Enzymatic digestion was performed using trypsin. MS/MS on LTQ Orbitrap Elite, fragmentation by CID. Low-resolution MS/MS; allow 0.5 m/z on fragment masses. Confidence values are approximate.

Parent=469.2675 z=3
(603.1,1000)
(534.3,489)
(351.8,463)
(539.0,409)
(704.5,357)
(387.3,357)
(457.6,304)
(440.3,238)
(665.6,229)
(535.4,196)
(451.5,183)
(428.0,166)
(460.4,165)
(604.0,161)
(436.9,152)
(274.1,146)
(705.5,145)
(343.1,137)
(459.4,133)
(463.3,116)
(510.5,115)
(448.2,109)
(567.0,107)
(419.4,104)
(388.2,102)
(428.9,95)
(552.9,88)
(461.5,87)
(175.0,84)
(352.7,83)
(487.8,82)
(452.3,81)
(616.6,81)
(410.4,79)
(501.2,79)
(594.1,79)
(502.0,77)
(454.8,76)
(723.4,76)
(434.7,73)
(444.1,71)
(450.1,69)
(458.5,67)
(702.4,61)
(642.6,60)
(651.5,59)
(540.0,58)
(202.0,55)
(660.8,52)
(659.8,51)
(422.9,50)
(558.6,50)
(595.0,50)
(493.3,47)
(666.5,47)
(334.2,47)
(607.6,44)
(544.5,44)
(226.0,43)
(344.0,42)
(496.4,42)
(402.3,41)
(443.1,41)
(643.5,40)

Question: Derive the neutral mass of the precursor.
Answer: 1404.781 Da [(m/z − 1.00728) × 3].

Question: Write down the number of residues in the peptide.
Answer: Residues: 11.

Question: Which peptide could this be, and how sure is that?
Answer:
- SNKRTDK[Acetyl]FIVR	0.99

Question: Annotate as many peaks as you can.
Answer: y1 (175.0), y2 (274.1), y3 (387.3), y4 (534.3), y5 (704.5), y6^2 (410.4), y8^2 (539.0), y9^2 (603.1), y10^2 (659.8), b2 (202.0), b6 (702.4), b6^2 (351.8), b7^2 (436.9), b8^2 (510.5), b9^2 (567.0), b10^2 (616.6), precursor-H2O^3 (463.3), y3 isotope (388.2), y4 isotope (535.4), y5 isotope (705.5)

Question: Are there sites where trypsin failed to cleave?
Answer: The chain stayed uncut after K3 and R4, which makes 2.